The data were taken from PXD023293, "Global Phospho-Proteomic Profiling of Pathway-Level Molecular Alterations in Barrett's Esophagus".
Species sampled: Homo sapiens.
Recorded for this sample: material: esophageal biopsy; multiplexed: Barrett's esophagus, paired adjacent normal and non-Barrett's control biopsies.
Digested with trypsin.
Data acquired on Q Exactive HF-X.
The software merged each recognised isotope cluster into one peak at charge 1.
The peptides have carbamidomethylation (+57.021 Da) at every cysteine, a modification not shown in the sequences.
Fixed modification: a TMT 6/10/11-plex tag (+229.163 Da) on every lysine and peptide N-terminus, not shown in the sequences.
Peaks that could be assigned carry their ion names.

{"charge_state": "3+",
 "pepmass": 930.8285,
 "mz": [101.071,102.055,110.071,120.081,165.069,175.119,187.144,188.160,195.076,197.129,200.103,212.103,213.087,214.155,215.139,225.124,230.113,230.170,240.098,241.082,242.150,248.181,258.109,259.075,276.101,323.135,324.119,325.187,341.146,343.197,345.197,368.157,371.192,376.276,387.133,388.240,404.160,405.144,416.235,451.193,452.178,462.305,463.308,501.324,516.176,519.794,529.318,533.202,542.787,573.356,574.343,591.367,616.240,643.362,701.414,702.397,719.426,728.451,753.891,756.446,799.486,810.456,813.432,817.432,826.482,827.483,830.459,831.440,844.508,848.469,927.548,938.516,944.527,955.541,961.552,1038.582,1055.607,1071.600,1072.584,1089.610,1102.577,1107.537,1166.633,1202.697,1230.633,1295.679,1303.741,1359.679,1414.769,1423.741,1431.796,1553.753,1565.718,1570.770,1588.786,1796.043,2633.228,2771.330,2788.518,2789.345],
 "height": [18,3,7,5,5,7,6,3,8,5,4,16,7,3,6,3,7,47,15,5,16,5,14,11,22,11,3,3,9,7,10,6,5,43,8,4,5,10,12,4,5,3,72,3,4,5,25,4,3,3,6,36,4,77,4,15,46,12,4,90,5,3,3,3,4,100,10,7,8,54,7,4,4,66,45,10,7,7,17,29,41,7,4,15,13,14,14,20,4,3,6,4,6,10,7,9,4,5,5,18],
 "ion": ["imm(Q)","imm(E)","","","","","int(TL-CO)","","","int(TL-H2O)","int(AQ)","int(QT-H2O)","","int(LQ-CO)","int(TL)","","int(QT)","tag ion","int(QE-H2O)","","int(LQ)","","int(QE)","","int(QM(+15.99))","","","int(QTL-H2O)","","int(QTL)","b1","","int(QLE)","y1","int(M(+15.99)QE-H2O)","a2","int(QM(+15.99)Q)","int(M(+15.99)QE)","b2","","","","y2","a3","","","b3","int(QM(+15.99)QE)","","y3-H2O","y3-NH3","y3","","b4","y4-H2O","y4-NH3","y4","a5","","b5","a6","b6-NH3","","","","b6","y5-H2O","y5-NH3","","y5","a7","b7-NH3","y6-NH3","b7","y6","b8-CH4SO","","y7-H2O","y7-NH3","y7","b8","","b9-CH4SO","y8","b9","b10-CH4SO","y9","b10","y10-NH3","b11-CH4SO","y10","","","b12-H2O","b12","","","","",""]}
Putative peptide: DALNLAQM(+15.99)QEQTLQLEQQSK
Conf.: very high, 99%
Other contenders: none
Calculated mass: 2789.4635 Da | Precursor mass error: +0.1 ppm | Cleavages seen: 19 of 19 | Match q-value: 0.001 | Order taken from the database: none